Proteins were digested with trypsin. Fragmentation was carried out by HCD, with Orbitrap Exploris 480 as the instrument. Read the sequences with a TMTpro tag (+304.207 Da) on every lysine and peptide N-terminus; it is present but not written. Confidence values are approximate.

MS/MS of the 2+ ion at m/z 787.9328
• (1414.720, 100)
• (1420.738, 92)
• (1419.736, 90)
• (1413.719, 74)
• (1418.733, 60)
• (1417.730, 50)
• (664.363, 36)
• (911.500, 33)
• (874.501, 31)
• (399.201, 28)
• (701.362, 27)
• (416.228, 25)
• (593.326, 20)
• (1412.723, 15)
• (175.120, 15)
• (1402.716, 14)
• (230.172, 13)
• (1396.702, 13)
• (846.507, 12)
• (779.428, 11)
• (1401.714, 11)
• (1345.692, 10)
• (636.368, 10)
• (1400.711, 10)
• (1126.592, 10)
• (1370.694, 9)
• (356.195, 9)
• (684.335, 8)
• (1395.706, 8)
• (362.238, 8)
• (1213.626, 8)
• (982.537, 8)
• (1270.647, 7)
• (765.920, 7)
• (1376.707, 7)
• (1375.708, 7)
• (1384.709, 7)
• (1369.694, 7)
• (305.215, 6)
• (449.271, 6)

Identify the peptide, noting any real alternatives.
1. GSGSAPLPSTPGSR (high)

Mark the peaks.
664.363 → b5+
911.500 → y9+
874.501 → b7+
399.201 → y4-NH3+
701.362 → y7+
416.228 → y4+
593.326 → b4+
175.120 → y1+
846.507 → a7+
636.368 → a5+
1126.592 → y12+
684.335 → y7-NH3+
362.238 → b1+
1213.626 → y13+
982.537 → y10+
305.215 → intact tag
449.271 → b2+

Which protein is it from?
Protein phosphatase 1 regulatory subunit (Ppp1r3d, A2AJW4), residues 4 to 17.

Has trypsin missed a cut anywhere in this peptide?
Missed sites: 0.

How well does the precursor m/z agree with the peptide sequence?
The calculated m/z equals 787.9265; accordingly, the error equals +8.0 ppm.

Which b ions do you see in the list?
b1, b2, b4, b5 and b7.